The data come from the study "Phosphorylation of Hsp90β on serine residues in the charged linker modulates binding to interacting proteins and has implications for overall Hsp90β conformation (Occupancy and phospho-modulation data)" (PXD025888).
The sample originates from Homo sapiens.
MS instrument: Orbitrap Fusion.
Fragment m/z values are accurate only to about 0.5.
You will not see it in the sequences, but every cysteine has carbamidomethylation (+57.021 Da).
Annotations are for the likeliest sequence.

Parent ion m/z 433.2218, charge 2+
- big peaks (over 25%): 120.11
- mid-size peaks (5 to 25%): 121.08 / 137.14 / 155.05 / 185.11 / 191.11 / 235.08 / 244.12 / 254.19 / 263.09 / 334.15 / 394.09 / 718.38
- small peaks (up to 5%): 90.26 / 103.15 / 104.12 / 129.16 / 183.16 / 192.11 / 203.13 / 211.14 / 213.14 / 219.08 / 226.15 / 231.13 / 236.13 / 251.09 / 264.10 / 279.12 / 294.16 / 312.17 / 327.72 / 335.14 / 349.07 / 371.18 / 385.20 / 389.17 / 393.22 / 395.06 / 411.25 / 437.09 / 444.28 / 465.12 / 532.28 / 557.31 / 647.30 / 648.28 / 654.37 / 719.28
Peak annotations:
m/z 104.12: imm(M)
m/z 137.14: y1-H2O
m/z 155.05: y1
m/z 191.11: a2
m/z 219.08: b2
m/z 254.19: y2
m/z 334.15: b3
m/z 385.20: y3
m/z 532.28: y4
m/z 647.30: y5
m/z 648.28: y5+i
m/z 718.38: y6
m/z 719.28: y6+i
Candidate: FADFMVK(+8.01)
Assignment confidence: very strong, 99%
Modified residues: a heavy SILAC label on K7; Formula: C35[13C]6H60N6[15N]2O10S; Monoisotopic mass: 864.4295 Da; Cleavages seen: 6 of 6; Precursor neutral mass: 864.429 Da